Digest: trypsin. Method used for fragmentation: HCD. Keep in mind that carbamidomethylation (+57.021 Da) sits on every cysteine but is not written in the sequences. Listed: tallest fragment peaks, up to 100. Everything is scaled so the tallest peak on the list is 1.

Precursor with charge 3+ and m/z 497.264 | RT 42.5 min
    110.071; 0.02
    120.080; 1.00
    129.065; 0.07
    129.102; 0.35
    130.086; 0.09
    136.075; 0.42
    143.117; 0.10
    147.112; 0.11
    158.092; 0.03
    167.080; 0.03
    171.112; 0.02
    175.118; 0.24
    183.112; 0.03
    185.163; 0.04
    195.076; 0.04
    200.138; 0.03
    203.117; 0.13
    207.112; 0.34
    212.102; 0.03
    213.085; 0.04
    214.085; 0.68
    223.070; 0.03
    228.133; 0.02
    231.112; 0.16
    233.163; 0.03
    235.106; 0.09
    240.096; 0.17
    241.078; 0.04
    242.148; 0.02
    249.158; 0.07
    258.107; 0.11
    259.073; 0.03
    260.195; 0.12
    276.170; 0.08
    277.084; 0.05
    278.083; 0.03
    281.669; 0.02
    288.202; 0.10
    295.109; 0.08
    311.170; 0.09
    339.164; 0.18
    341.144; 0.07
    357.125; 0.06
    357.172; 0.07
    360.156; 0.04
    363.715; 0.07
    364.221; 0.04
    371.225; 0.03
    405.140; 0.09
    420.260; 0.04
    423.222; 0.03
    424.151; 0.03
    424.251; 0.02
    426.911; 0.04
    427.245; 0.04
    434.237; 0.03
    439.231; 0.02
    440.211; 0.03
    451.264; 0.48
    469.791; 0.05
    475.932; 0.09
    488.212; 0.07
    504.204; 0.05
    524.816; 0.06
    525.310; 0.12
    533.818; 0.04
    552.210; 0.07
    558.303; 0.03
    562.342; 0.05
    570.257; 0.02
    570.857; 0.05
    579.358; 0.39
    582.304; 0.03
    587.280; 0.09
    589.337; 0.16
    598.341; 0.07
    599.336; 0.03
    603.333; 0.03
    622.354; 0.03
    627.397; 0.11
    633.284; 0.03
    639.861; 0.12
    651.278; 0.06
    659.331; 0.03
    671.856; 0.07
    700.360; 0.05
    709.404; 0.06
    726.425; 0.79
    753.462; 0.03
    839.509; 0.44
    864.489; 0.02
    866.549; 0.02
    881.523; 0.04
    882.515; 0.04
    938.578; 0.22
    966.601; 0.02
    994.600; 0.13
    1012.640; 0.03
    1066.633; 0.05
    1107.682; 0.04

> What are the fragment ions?
120.080  immonium F
726.425  y5
451.264  y3
839.509  y6
136.075  immonium Y
579.358  y4
175.118  y1
938.578  y7
339.164  int EQV-H2O
240.096  int EQ-H2O
231.112  b2-CH4SO
589.337  y9-H2O²⁺
639.861  y10-CH4SO²⁺
525.310  y8-NH3²⁺
258.107  int EQ
288.202  y2
587.280  b5-CH4SO
475.932  prec-CH4SO³⁺
405.140  int M(+15.99)EQ
295.109  b2
276.170  int FK
552.210  b4
671.856  y10²⁺
363.715  y5²⁺
598.341  y9²⁺
488.212  b4-CH4SO
357.172  int EQV
651.278  b5
709.404  y5-NH3
1066.633  y8
469.791  y7²⁺
700.360  b6-CH4SO
277.084  int M(+15.99)E
420.260  y6²⁺
533.818  y8²⁺
360.156  b3-CH4SO
259.073  int M(+15.99)E-H2O
424.151  b3
434.237  y3-NH3
158.092  y1-NH3
200.138  int QV-CO
228.133  int QV
281.669  y4-NH3²⁺
439.231  int FKY

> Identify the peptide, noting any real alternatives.
FM(+15.99)EQVIFKYLR (confidence 99%)

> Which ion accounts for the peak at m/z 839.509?
The m/z 839.509 peak is y6, meaning the last 6 residues (IFKYLR), charge 1+.